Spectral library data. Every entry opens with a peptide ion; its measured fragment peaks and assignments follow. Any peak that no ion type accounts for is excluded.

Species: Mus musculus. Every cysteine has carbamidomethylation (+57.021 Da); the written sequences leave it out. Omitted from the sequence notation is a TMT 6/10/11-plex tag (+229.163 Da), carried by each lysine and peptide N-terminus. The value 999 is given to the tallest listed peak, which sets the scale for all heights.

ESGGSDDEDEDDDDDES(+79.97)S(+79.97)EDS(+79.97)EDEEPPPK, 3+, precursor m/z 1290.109
x = 167.12 ab = 35 id = internal-PP-CO
x = 195.11 ab = 55 id = internal-PP
x = 217.08 ab = 17 id = internal-DE-CO
x = 227.07 ab = 23 id = internal-DE-H2O
x = 230.17 ab = 257 id = intact tag
x = 231.06 ab = 20 id = internal-DD
x = 237.17 ab = 122 id = y2²⁺
x = 245.08 ab = 43 id = internal-DE
x = 285.69 ab = 398 id = y3²⁺
x = 331.22 ab = 58 id = a1
x = 334.22 ab = 135 id = y4²⁺
x = 346.09 ab = 18 id = internal-DDD
x = 359.21 ab = 124 id = b1
x = 376.28 ab = 495 id = y1
x = 418.25 ab = 24 id = a2
x = 446.25 ab = 60 id = b2
x = 473.33 ab = 999 id = y2
x = 503.27 ab = 44 id = b3
x = 552.37 ab = 32 id = y3-H2O
x = 560.29 ab = 55 id = b4
x = 570.38 ab = 561 id = y3
x = 619.33 ab = 27 id = a5
x = 647.32 ab = 30 id = b5
x = 667.44 ab = 504 id = y4
x = 762.35 ab = 137 id = b6
x = 778.47 ab = 50 id = y5-H2O
x = 859.36 ab = 26 id = b7-H2O
x = 877.38 ab = 208 id = b7
x = 978.42 ab = 22 id = a8
x = 1006.42 ab = 55 id = b8
x = 1103.44 ab = 27 id = b9-H2O
x = 1121.45 ab = 149 id = b9
x = 1250.49 ab = 33 id = b10
x = 1365.51 ab = 47 id = b11
x = 1480.55 ab = 24 id = b12
Conf.: 0.99